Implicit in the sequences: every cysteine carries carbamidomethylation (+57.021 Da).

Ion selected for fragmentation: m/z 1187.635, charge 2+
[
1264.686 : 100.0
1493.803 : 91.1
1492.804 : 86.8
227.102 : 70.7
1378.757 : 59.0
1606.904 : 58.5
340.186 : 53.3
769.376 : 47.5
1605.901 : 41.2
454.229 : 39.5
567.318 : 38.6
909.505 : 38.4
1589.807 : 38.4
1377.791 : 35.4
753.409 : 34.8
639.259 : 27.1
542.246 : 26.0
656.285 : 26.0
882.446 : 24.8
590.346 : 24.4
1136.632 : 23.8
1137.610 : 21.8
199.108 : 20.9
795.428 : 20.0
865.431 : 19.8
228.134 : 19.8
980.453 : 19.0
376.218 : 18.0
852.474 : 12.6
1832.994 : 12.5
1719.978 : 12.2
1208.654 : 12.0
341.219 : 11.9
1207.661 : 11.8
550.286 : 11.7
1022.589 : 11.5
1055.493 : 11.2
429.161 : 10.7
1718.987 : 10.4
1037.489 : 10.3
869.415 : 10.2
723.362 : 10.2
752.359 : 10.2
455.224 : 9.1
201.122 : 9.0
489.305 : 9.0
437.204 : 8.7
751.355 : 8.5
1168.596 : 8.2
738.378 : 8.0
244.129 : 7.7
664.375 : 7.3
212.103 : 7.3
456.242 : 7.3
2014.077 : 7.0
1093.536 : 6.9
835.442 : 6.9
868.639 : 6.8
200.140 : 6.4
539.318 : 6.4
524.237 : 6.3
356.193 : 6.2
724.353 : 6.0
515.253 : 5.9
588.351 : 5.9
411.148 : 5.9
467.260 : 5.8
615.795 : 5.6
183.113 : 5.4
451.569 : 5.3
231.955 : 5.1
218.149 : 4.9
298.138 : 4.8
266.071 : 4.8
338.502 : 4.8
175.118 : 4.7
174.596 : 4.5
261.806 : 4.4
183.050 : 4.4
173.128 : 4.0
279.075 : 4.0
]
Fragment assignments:
199.11 internal-PE-CO
200.14 y2-H2O
201.12 y2-NH3
218.15 y2
227.10 internal-PE
228.13 internal-LN
340.19 internal-PEL
341.22 internal-LNL
356.19 internal-IGAN
376.22 y4
411.15 b4-H2O
429.16 b4
454.23 internal-PELN
456.24 internal-NLID
489.31 y5
524.24 b5-H2O
542.25 b5
590.35 y6
639.26 b6-NH3
656.29 b6
738.38 y15-NH3++
751.36 b7-H2O
752.36 b7-NH3
753.41 y7
769.38 b7
835.44 y8-NH3
852.47 y8
865.43 b8-NH3
882.45 b8
909.51 y9
980.45 b9-NH3
1022.59 y10
1093.54 b10-NH3
1136.63 y11
1207.66 y12
1208.65 y12 M+1
1264.69 y13
1377.79 y14
1492.80 y15
1493.80 y15 M+1
1605.90 y16
1606.90 y16 M+1
1718.99 y17
1719.98 y17 M+1
1832.99 y18
Top candidate: SDPELNLIDIGANIGVYTLSAAK
How sure: confident, 99%
Molecular formula: C105H172N26O36 | Bond coverage: 17 of 22 | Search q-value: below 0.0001 | Protein: Methyltransferase FkbM domain-containing protein (MEDL_57138, A0A8S3URS7) | Residues: 131-153 | Residues whose order the peaks leave open: S1-E4, S20-A21, A22-K23

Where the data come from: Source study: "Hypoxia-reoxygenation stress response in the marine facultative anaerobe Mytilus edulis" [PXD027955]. Derived from Mytilus edulis. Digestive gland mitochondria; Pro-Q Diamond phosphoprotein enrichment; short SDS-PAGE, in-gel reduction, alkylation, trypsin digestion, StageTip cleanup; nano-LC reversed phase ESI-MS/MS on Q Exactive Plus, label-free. Recorded for this sample: material: digestive gland mitochondria; extract: phosphoprotein enrichment; treatment: normoxic control. Peptides were generated by digestion with trypsin.